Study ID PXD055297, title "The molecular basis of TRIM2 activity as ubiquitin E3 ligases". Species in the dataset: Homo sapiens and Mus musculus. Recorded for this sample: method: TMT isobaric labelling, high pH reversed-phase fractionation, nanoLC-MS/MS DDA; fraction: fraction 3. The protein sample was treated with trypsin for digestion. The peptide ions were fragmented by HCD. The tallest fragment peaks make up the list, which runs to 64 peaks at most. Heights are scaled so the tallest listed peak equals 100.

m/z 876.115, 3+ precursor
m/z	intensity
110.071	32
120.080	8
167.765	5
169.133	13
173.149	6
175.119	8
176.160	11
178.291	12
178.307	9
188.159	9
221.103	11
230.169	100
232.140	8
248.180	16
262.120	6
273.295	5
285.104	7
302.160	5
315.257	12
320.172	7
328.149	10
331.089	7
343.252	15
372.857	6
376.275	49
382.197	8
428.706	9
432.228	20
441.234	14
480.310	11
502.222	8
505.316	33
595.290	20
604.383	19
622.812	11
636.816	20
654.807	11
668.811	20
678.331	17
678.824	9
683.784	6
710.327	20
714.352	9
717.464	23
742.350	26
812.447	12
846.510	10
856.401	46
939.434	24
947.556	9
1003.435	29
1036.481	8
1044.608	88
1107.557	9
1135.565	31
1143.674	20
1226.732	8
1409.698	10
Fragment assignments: 376.28 = y1 +K(tmt) | 505.32 = y2 +E | 604.38 = y3 +V | 717.46 = y4 +L | 846.51 = y5 +E | 947.56 = y6 +T | 1044.61 = y7 +P | 1143.67 = y8 +V | 812.45 = y12 2+ | 432.23 = b2 +(tmt)-SD | 595.29 = b3 +Y | 742.35 = b4 +F | 856.40 = b5 +N | 1003.44 = b6 +M(ox) | 668.81 = b9 2+ +PVH | 939.43 = b6-CH4SO | 262.12 = int. FN | 328.15 = int. PTE | 441.23 = int. PTEL | 110.07 = imm. H | 120.08 = imm. F | 230.17 = whole tag
Sequence: (tmt)-SDYFNM(ox)PVHM(ox)VPTELVEK(tmt)
Estimated probability: 99%
PTMs: a TMT 6/10/11-plex tag on the N-terminus, oxidation on M6, oxidation on M10 and a TMT 6/10/11-plex tag on K18
Backbone bonds with an ion: 14 of 17